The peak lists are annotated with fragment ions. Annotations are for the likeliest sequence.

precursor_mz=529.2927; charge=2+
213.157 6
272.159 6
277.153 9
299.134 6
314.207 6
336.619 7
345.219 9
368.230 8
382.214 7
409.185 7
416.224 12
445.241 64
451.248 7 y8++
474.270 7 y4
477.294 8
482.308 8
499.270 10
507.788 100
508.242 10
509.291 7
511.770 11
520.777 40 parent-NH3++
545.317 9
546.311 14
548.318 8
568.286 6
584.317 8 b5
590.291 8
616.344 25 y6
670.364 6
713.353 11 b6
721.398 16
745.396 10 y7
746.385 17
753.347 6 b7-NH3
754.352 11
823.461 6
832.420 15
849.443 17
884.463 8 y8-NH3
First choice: (+43.01)-LREAAEGLR
Est. probability: 75%

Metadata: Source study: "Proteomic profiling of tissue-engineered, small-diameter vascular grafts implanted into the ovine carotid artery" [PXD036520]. Species sampled: Ovis aries. The peptides result from digestion with trypsin. Run on timsTOF Pro.